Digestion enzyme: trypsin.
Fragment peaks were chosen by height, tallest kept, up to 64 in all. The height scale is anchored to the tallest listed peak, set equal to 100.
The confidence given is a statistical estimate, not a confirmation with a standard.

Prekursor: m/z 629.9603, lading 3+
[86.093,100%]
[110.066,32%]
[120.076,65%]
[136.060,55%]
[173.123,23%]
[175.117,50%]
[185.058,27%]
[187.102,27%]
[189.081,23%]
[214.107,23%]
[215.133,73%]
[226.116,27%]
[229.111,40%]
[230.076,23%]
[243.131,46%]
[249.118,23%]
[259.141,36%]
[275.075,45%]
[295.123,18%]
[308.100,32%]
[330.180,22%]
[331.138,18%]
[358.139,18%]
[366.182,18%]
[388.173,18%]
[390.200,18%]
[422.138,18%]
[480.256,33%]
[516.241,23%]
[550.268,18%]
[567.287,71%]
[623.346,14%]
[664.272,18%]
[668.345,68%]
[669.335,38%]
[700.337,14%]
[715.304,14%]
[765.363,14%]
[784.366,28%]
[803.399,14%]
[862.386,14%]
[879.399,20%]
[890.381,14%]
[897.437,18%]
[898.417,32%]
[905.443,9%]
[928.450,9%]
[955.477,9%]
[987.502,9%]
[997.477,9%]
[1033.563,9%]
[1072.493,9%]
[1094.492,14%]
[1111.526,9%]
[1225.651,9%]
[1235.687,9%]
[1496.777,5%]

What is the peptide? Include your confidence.
LEFC[Carbamidomethyl]NLDVNDTSGFTR (0.99)

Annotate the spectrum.
a1 at 86.093, a2 at 215.133, y5 at 567.287, y6 at 668.345, y1 at 175.117, b2 at 243.131, y2-NH3 at 259.141, y4 at 480.256, int FC[Carbamidomethyl] at 308.100, int ND at 230.076, int FT at 249.118, y8-H2O at 879.399, y5-NH3 at 550.268, y8 at 897.437, b3 at 390.200, b5 at 664.272, y7-H2O at 765.363, y10-NH3 at 1094.492, y10 at 1111.526

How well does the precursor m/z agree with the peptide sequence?
The theoretical m/z is 629.9562, which gives an error of +6.5 ppm.

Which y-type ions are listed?
y1, y4, y5, y6, y8 and y10.